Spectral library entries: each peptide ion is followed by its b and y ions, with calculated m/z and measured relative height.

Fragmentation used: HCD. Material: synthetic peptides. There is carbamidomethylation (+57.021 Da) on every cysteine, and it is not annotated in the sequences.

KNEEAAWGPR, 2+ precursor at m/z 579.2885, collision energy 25
175.119 , 1 = y1
243.145 , 9 = b2
272.172 , 3 = y2
329.193 , 18 = y3
372.188 , 8 = b3
501.230 , 6 = b4
515.241 , 3 = y9(2+)
515.273 , 12 = y4
572.267 , 5 = b5
586.310 , 13 = y5
643.305 , 6 = b6
657.347 , 25 = y6
786.389 , 23 = y7
829.384 , 7 = b7
886.405 , 2 = b8
915.432 , 41 = y8
983.458 , 1 = b9
1029.475 , 100 = y9

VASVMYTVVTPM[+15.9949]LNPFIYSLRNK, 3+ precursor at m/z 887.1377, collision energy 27
147.113 , 12 = y1
171.113 , 35 = b2
258.145 , 18 = b3
780.436 , 18 = y6
804.932 , 100 = y13(2+)
855.456 , 58 = y14(2+)
904.990 , 58 = y15(2+)
954.524 , 46 = y16(2+)
1005.048 , 67 = y17(2+)
1086.580 , 53 = y18(2+)
1137.641 , 23 = y9
1152.100 , 48 = y19(2+)

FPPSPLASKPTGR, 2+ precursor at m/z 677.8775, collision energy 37
175.119 , 22 = y1
245.128 , 16 = b2
430.241 , 12 = y4
463.775 , 17 = y9(2+)
507.291 , 6 = y10(2+)
555.817 , 16 = y11(2+)
604.343 , 56 = y12(2+)
645.368 , 14 = y6
716.405 , 16 = y7
797.419 , 4 = b8
926.542 , 44 = y9
1013.574 , 23 = y10
1110.627 , 100 = y11

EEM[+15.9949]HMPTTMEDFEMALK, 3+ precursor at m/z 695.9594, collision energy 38
147.113 , 100 = y1
260.197 , 50 = y2
331.234 , 34 = y3
406.128 , 12 = b3
462.274 , 58 = y4
543.187 , 34 = b4
591.317 , 12 = y5
674.227 , 52 = b5
738.385 , 20 = y6
853.412 , 51 = y7
982.455 , 30 = y8
1113.495 , 15 = y9

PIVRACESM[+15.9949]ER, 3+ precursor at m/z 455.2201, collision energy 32
175.119 , 9 = y1
211.144 , 9 = b2
233.660 , 2 = b4(2+)
304.162 , 2 = y2
349.194 , 2 = b6(2+)
413.716 , 3 = b7(2+)
451.197 , 2 = y3
457.232 , 1 = b8(2+)
527.724 , 5 = y8(2+)
538.229 , 5 = y4
577.258 , 100 = y9(2+)
633.800 , 92 = y10(2+)
667.272 , 2 = y5
826.424 , 1 = b7
898.339 , 2 = y7